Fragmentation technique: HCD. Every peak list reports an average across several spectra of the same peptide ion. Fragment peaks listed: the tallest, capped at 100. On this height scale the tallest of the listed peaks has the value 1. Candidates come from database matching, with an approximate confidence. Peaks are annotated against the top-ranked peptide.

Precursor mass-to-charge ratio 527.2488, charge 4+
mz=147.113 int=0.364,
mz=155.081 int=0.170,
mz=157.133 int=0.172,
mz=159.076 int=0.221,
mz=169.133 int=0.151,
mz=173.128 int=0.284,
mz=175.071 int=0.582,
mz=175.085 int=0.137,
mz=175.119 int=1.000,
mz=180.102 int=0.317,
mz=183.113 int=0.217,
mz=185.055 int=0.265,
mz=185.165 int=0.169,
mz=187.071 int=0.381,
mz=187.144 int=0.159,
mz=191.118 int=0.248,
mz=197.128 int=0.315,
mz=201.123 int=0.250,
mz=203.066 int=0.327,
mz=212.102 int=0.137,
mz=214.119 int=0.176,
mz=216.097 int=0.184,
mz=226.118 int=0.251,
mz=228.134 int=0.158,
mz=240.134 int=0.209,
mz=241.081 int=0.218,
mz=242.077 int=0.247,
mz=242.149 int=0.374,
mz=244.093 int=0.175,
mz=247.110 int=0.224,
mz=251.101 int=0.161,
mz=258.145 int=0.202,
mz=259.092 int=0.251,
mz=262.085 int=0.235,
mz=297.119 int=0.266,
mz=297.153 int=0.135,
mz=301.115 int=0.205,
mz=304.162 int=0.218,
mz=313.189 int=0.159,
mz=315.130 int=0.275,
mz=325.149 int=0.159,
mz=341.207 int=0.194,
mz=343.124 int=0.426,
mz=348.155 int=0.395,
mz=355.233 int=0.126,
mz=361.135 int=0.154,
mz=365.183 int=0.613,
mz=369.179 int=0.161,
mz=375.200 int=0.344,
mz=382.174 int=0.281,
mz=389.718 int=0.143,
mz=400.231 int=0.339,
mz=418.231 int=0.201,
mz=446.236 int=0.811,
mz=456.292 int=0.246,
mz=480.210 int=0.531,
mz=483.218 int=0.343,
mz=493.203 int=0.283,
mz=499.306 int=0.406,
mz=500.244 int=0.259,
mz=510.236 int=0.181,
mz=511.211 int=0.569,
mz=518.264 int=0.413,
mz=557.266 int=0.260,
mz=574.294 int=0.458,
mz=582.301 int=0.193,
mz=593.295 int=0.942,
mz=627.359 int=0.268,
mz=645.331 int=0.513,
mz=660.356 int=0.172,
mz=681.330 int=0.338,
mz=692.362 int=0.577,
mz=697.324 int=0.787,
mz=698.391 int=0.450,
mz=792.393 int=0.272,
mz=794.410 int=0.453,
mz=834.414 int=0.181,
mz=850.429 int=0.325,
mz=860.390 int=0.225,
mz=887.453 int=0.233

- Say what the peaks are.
  175.119 = y1 | 226.118 = internal PGA | 304.162 = y2 | 313.189 = internal IAQ | 375.200 = y3 | 446.236 = y4 | 500.244 = y9-17(2+) | 557.266 = y5-17 | 574.294 = y5 | 582.301 = b6 | 645.331 = y6 | 697.324 = b7 | 860.390 = b8 | 887.453 = y8

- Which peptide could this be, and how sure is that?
  RPGAEADYTEEEIAQAAER
Est. probability: 99%
Could also be: none